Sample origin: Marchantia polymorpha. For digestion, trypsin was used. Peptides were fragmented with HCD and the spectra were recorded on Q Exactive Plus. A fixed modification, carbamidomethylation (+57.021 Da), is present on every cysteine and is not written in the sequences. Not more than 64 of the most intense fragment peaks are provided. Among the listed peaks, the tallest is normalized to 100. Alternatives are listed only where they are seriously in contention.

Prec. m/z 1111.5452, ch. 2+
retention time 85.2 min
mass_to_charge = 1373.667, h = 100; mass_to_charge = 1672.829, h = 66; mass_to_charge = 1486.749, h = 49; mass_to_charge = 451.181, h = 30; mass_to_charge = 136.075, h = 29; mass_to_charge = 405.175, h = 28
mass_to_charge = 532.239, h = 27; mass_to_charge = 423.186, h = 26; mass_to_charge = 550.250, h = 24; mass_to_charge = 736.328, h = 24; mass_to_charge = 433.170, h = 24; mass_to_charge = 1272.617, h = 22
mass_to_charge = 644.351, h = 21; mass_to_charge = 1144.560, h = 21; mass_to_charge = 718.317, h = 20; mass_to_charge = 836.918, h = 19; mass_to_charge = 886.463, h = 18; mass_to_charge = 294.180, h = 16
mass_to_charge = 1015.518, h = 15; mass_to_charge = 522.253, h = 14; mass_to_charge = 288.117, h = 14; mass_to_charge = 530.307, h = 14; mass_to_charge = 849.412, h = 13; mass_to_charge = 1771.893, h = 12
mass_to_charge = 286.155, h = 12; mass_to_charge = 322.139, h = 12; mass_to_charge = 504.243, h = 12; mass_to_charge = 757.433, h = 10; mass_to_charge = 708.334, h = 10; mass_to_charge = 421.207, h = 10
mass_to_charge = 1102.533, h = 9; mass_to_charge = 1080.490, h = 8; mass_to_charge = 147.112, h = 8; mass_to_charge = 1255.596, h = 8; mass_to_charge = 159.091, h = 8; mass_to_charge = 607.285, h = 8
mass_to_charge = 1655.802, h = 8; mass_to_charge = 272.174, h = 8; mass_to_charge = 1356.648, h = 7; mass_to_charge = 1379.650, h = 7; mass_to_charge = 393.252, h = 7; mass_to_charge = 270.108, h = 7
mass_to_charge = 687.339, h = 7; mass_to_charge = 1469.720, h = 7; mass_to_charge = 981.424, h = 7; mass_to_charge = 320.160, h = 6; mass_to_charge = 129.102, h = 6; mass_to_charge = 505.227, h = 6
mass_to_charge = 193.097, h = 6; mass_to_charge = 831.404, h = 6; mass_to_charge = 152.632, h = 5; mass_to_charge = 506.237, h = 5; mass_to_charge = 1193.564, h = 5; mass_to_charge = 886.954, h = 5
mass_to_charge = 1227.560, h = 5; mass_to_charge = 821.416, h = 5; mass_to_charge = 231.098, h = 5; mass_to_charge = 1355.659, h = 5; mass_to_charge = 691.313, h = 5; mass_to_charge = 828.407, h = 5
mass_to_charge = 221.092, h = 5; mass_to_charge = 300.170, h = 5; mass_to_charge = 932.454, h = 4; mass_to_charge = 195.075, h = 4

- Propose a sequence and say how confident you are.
  ETGYVWITQEEEINHVFK
Posterior probability: 99%
Lower-ranked matches: nothing close

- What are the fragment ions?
  129.10	y1-H2O
136.08	immonium Y
147.11	y1
159.09	immonium W
193.10	internal GY-CO
221.09	internal GY
231.10	b2
270.11	b3-H2O
272.17	internal WI-CO
286.16	internal VW
288.12	b3
294.18	y2
300.17	internal WI
320.16	internal GYV
322.14	internal TGY
393.25	y3
421.21	internal TGYV
423.19	a4
433.17	b4-H2O
451.18	b4
506.24	internal GYVW
522.25	a5
530.31	y4
532.24	b5-H2O
550.25	b5
644.35	y5
687.34	y11^2+
708.33	a6
718.32	b6-H2O
736.33	b6
757.43	y6
821.42	a7
828.41	y13-NH3^2+
831.40	b7-H2O
836.92	y13^2+
849.41	b7
932.45	b8-H2O
1015.52	y8
1102.53	p-H2O^2+
1144.56	y9
1255.60	y10-NH3
1272.62	y10
1355.66	y11-H2O
1356.65	y11-NH3
1373.67	y11
1469.72	y12-NH3
1486.75	y12
1655.80	y13-NH3
1672.83	y13
1771.89	y14

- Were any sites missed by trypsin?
  Zero missed sites.

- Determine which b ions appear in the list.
  b2, b3, b4, b5, b6 and b7.